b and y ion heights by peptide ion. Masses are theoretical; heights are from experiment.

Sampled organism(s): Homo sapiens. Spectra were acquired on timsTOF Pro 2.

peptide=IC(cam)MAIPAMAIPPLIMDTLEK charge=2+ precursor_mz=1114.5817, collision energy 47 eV
274.122 251 b2
405.162 470 b3
476.200 999 b4
589.284 580 b5
605.314 148 y5
686.336 64 b6
736.355 77 y6
757.374 64 b7
849.439 232 y7
888.414 309 b8
959.451 71 b9
1072.535 71 b10
1156.628 290 y10
1169.588 71 b11
1269.712 97 y11
1340.749 187 y12
1471.790 64 y13
1542.827 219 y14
1639.880 135 y15

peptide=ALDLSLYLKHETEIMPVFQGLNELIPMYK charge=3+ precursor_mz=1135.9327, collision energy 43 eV
310.176 385 y2
413.239 101 b4
500.271 92 b5
538.269 999 y4
642.353 101 b11++
651.353 202 y5
653.347 449 y11++
757.398 568 b13++
764.438 119 y6
813.940 532 b14++
824.942 101 y14++
879.461 449 b15++
890.462 697 y15++
893.480 339 y7
977.521 550 b17++
1007.523 275 y8
1051.056 101 b18++
1115.085 293 b19++
1120.607 257 y9
1143.596 247 b20++
1177.629 183 y10
1259.148 202 y21++
1305.687 238 y11
1378.222 211 b24++
1397.221 101 y23++
1434.764 907 b25++
1452.755 119 y12
1453.763 247 y24++
1513.790 348 b13
1551.824 192 y13
1553.821 247 y26++
1626.874 348 b14
1648.877 312 y14

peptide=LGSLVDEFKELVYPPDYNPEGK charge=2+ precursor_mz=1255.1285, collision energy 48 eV
430.230 999 y4
1016.468 735 y9
1118.573 162 b10
1278.600 147 y11
1391.684 147 y12
1493.789 162 b13

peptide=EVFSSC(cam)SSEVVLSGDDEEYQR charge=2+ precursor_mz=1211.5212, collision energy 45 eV
303.178 430 y2
463.219 322 b4
466.241 158 y3
710.281 228 b6
954.380 373 y7
1011.401 63 y8
1013.388 221 b9
1098.433 310 y9
1112.456 171 b10
1211.517 734 y10
1211.525 999 b11
1310.586 63 y11
1324.609 209 b12
1409.654 63 y12
1698.716 63 b16

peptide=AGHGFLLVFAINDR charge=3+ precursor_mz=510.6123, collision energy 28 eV
323.146 941 b4
404.189 538 y3
470.215 749 b5
517.273 557 y4
583.299 999 b6
588.310 884 y5
678.359 403 b13++
696.383 692 b7
735.378 403 y6
795.451 384 b8
834.447 807 y7
942.520 711 b9

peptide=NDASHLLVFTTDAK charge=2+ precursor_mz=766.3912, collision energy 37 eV
301.114 563 b3
388.146 844 b4
434.225 703 y4
525.205 999 b5
535.272 802 y5
638.289 746 b6
682.341 676 y6
751.373 957 b7
781.409 520 y7
850.442 760 b8
894.493 788 y8
997.510 478 b9
1007.577 155 y9
1144.636 422 y10
1199.605 380 b11
1231.668 774 y11
1302.705 197 y12

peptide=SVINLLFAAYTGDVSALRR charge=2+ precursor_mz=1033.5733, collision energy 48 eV
414.235 169 b4
602.373 356 y5
640.403 186 b6
701.442 406 y6
858.508 390 b8
929.545 220 b9
1137.601 169 y10
1208.638 677 y11
1279.675 999 y12
1365.705 508 b13

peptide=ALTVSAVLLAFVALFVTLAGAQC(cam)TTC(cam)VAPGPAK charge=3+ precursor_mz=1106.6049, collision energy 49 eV
286.176 297 b3
315.203 262 y3
372.224 619 y4
469.277 999 y5
472.277 119 b5
540.314 916 y6
543.314 583 b6
639.382 357 y7
642.382 380 b7
755.466 297 b8
799.413 131 y8
851.916 619 y17++
868.550 476 b9
900.461 428 y9
939.587 119 b10
1001.508 285 y10
1031.527 642 y20++
1161.539 380 y11
1185.724 738 b12
1256.761 131 b13
1289.598 571 y12
1417.656 606 y14
1488.693 119 y15

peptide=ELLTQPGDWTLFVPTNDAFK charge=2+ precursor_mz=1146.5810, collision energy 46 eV
356.218 376 b3
365.218 514 y3
457.266 999 b4
585.324 613 b5
682.377 208 b6
695.336 208 y6
739.398 663 b7
792.389 742 y7
854.425 307 b8
891.457 99 y8
1038.526 435 y9
1151.609 465 y10
1252.657 237 y11
1254.636 139 b11
1401.705 129 b12
1438.737 247 y12
1500.773 495 b13

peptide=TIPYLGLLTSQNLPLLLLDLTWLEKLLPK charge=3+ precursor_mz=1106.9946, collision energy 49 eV
244.166 515 y2
357.250 736 y3
470.334 105 y4
475.255 347 b4
598.429 400 y5
620.887 242 y10++
734.942 294 y12++
758.445 494 b7
1009.637 431 y17++
1026.635 652 y8
1066.658 568 y18++
1127.682 242 y9
1174.204 579 y20++
1224.727 999 y21++
1281.270 105 y22++
1366.322 252 y24++
1581.961 116 y13

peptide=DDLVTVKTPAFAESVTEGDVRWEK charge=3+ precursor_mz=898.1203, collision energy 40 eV
276.155 460 y2
344.145 657 b3
359.206 670 y5++
443.214 749 b4
445.230 999 y7++
544.261 697 b5
560.275 749 y9++
618.336 355 y4
629.838 302 b12++
694.359 145 b13++
717.404 158 y5
737.875 302 b14++
753.365 959 y13++
787.409 683 b15++
832.431 697 y6
862.418 302 y15++
872.472 355 b8
910.944 618 y16++
930.965 434 b18++
961.468 329 y17++
1025.516 618 y18++
1040.562 710 b10
1119.543 355 y9
1125.574 565 y20++
1175.108 276 y21++
1187.631 131 b11
1218.611 329 y10
1258.668 131 b12
1387.710 131 b13

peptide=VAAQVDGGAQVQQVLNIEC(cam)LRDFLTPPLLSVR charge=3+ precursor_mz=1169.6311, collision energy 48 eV
370.208 449 b4
469.277 775 b5
584.304 285 b6
641.325 714 b7
897.442 510 b10
908.493 469 y15++
965.035 469 y16++
1124.569 469 b12
1192.162 224 y20++
1256.191 530 y21++
1464.781 204 b15
1519.808 999 y27++

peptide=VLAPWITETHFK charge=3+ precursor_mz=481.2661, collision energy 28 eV
431.240 232 y3
532.288 999 y4
567.329 279 b5
661.330 534 y5
762.378 465 y6
875.462 883 y7
1061.542 534 y8